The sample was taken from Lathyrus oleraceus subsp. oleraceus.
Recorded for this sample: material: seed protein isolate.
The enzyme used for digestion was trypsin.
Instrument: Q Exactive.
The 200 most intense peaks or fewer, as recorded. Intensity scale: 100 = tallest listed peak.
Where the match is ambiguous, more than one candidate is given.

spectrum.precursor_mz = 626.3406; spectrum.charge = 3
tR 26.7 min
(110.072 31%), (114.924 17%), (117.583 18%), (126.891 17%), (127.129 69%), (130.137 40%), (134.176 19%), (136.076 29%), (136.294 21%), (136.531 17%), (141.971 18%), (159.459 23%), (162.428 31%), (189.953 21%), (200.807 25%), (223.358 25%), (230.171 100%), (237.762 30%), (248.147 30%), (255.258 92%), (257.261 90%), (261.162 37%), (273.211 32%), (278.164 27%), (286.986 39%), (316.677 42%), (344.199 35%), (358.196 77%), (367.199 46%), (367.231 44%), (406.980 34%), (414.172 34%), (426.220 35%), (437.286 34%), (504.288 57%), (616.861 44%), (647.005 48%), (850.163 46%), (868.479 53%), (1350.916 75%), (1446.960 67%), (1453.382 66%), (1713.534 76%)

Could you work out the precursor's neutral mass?
1876.000 Da, i.e. (m/z − 1.00728) × 3.

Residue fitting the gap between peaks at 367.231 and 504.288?
Observed difference: 137.057. Matching residue: histidine (H). Residue mass: 137.059.

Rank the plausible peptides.
[+229.1629]-HHQTYITNYNK[+229.1629] - 98%

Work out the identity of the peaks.
110.072 Imm-H, 127.129 reporter ion, 130.137 reporter ion, 136.076 Imm-Y, 230.171 intact tag, 316.677 b3^2, 358.196 b4-H2O^2, 367.199 b4^2, 367.231 b1, 426.220 y5-NH3^2, 504.288 b2, 868.479 y5

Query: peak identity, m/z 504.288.
The annotation at m/z 504.288 is b2, which stands for the first 2 residues (HH), charge 1+.